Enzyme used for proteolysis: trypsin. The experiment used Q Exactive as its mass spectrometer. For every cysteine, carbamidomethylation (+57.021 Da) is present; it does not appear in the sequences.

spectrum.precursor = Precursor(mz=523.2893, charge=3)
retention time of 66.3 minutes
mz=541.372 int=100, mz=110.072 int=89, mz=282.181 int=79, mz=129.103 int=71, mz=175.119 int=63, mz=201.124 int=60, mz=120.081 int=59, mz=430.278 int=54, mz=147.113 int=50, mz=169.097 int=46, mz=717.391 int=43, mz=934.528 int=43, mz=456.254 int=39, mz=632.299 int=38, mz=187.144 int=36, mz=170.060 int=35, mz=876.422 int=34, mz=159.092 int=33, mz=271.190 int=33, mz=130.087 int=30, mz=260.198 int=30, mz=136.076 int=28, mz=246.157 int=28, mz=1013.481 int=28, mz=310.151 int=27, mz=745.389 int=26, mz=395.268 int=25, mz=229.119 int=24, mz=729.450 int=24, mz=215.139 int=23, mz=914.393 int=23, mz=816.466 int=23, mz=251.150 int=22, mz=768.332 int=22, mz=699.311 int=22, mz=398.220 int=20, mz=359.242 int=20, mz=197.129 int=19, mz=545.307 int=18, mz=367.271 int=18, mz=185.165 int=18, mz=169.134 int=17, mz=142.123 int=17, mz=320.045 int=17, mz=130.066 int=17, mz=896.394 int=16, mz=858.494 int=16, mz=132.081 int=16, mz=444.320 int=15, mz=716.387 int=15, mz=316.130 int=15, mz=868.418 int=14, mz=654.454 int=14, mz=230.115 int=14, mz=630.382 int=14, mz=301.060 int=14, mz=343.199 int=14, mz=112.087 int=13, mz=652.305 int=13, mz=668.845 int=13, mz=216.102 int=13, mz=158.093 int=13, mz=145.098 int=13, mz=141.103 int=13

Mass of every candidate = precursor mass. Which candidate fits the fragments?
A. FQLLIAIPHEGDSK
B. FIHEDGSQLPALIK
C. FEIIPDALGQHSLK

FIHEDGSQLPALIK, option B. Matched b and y ions: 1 for A, 9 for B and 2 for C.

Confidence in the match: confident
Assignments:
110.07: immonium H
120.08: immonium F
129.10: y1-H2O
130.09: y1-NH3
147.11: y1
187.14: y3^2
260.20: y2
271.19: y5^2
282.18: int. LPA
395.27: int. LPAL
398.22: b3
444.32: y4
541.37: y5
654.45: y6
699.31: b6
768.33: b7-H2O
896.39: b8-H2O